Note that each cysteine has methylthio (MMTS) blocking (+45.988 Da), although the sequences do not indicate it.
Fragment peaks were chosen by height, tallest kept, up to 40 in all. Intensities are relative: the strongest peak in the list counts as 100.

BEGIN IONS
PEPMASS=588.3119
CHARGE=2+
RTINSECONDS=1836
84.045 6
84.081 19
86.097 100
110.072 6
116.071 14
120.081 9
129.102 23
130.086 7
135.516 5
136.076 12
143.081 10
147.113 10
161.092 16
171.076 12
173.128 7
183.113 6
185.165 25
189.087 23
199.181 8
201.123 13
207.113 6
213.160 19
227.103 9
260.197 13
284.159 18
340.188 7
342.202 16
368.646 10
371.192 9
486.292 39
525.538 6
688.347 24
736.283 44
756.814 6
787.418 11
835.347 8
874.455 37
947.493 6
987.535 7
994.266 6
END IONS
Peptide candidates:
1) STLSVSDPELK: almost certain, 99%
Modified residues: none | Precursor mass error: +0.9 ppm | Intensity explained: 66% | Bonds covered: 7 of 10 | Measured neutral mass: 1174.609 Da
Annotation: 84.05 [immonium E-H2O], 84.08 [immonium K-NH3], 86.10 [immonium L/I], 129.10 [y1-H2O], 130.09 [y1-NH3], 147.11 [y1], 161.09 [a2], 171.08 [b2-H2O], 173.13 [internal LS-CO], 183.11 [internal LS-H2O], 189.09 [b2], 201.12 [internal LS], 227.10 [internal PE], 260.20 [y2], 284.16 [b3-H2O], 340.19 [internal PEL], 371.19 [b4-H2O], 486.29 [y4], 688.35 [y6], 787.42 [y7], 874.46 [y8], 987.54 [y9]

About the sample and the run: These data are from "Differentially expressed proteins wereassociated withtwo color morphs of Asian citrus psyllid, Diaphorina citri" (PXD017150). Organism: Diaphorina citri. Peptides were generated by digestion with trypsin. The instrument in this experiment was Q Exactive.